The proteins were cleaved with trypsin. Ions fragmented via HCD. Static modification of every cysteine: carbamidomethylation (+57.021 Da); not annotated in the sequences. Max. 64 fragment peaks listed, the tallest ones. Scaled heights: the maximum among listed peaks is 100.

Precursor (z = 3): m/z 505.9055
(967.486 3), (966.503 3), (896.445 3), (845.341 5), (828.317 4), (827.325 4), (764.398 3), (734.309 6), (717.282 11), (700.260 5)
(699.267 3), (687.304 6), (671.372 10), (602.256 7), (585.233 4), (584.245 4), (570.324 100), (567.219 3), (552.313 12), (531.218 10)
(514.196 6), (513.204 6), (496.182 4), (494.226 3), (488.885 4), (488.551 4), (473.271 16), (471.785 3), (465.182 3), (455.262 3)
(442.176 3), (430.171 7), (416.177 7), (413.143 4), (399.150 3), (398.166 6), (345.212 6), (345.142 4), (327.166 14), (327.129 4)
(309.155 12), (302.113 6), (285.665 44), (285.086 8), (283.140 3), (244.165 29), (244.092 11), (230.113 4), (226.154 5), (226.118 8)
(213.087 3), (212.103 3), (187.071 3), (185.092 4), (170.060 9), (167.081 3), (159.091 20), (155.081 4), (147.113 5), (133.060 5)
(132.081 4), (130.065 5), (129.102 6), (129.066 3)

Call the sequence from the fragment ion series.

Charge 3+ and m/z 505.9055 put the neutral mass of the precursor at 1514.695 Da.

y ions in order from the C-terminus, measured from water plus a proton (19.018):
y1 147.113: +128.095 = K
y2 244.165: +97.052 = P
y3 345.212: +101.047 = T
y ion 473.271: +128.059 = a gap (could be Q, or A + G, in either order)
y ion 570.324: +97.053 = P
y ion 671.372: +101.048 = T
Spacing between the final y ion and MH+: 844.33 = an unresolved gap

The b-ion series, read from the N-terminus, with a start of 1.007 (one proton):
b2 302.113: +301.106 = a gap (could be D + W, in either order)
b3 430.171: +128.058 = Q
b4 531.218: +101.047 = T
b5 602.256: +71.038 = A
b6 717.282: +115.026 = D
b7 845.341: +128.059 = Q

Combined: [gap 301.106]QTADQTP[gap 128.059]TPK. These steps give only the mass of each gap.

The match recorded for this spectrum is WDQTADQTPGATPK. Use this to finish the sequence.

301.106: WD, 301.106 by calculation
128.059: GA, 128.059 by calculation
Peptide mass: 1514.700 Da (calculated).

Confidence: 0.99
Marked peaks: 147.113 -> y1, 244.165 -> y2, 345.212 -> y3, 473.271 -> y5, 570.324 -> y6, 285.665 -> y6^2, 671.372 -> y7, 302.113 -> b2, 430.171 -> b3, 531.218 -> b4, 602.256 -> b5, 717.282 -> b6, 845.341 -> b7, 129.102 -> y1-H2O, 226.154 -> y2-H2O, 455.262 -> y5-H2O, 552.313 -> y6-H2O, 896.445 -> y9-H2O, 967.486 -> y10-H2O, 413.143 -> b3-NH3, 513.204 -> b4-H2O, 514.196 -> b4-NH3, 584.245 -> b5-H2O, 585.233 -> b5-NH3, 699.267 -> b6-H2O, 700.260 -> b6-NH3, 827.325 -> b7-H2O, 828.317 -> b7-NH3, 129.066 -> internal-GA, 155.081 -> internal-PG, 187.071 -> internal-AD, 212.103 -> internal-QT-H2O, 226.118 -> internal-PGA, 230.113 -> internal-QT, 244.092 -> internal-DQ, 309.155 -> internal-QTP-H2O, 327.129 -> internal-DQT-H2O, 327.166 -> internal-QTP, 345.142 -> internal-DQT, 416.177 -> internal-DQTA, 159.091 -> W immonium